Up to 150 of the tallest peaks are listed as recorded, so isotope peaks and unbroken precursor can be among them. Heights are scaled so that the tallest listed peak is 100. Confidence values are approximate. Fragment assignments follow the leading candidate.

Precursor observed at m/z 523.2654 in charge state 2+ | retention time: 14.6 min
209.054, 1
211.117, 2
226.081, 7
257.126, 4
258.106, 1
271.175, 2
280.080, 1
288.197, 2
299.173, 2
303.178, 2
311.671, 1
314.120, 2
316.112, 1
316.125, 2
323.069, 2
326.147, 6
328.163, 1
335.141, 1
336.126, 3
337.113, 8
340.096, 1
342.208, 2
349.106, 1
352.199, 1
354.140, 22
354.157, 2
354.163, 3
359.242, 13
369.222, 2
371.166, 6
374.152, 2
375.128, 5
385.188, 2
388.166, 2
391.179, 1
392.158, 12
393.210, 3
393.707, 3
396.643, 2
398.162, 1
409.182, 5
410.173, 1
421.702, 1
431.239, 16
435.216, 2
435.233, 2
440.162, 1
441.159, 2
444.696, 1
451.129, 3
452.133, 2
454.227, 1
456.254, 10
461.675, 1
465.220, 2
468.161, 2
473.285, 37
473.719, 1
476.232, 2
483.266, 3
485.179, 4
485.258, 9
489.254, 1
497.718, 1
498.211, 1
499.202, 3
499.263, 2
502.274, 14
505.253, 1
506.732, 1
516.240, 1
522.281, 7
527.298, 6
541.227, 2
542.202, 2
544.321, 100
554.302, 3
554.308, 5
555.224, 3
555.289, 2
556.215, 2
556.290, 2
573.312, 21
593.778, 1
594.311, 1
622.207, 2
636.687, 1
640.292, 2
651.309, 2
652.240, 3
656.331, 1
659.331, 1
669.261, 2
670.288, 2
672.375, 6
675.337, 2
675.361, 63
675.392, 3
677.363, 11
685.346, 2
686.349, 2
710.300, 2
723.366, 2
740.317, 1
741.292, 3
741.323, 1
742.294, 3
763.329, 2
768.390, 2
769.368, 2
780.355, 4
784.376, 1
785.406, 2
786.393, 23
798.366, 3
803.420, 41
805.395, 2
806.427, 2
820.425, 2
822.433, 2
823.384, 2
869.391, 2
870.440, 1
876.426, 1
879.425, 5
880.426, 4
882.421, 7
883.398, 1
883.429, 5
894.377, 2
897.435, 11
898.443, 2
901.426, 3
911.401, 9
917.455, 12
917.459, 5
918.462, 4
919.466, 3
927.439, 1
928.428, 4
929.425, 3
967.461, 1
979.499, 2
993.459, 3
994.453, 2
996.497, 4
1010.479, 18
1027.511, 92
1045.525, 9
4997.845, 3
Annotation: {"359.242": "y3+ +AIR", "473.285": "y4+ +N", "544.321": "y5+ +A", "675.361": "y6+ +M", "803.420": "y7+ +Q", "917.459": "y8+ +N", "371.166": "b3+ +QNQ", "271.175": "y2-NH3+", "342.208": "y3-NH3+", "456.254": "y4-NH3+", "527.298": "y5-NH3+", "786.393": "y7-NH3+", "393.707": "y7-NH3++", "226.081": "b2-NH3+", "354.140": "b3-NH3+", "485.179": "b4-NH3+", "555.224": "b5-H2O+", "556.215": "b5-NH3+", "740.317": "b7-H2O+", "741.292": "b7-NH3+", "1045.525": "p+", "257.126": "ANA internal", "299.173": "NAI internal", "374.152": "NQM internal", "388.166": "MANA internal", "742.294": "b7-NH3+ iso1", "918.462": "y8+ iso1", "919.466": "y8+ iso2"}
Interpretation: QNQMANAIR - 99%
Mods: none
Monoisotopic mass: 1044.5135 Da
Bond coverage: 6 of 8
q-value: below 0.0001
Organism: Brucella abortus
Precursor neutral mass: 1044.516 Da
Order not shown by the fragments: A7-R9
Further peaks fit a co-eluting peptide: EKPQEGEVVAAGAGAR (3+), giving y3+ 303.178, y5+ 431.239, y6+ 502.274, y7+ 573.312, y8+ 672.375, b7+ 798.366, b8+ 897.435, b9+ 996.497

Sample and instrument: The biological source of the sample is Brucella abortus. The sample: material: cell lysate; extract: Strep-tag affinity pull-down of MpcA (MagStrep XT beads). The protease here was trypsin. Tandem mass spectra were obtained on timsTOF Pro.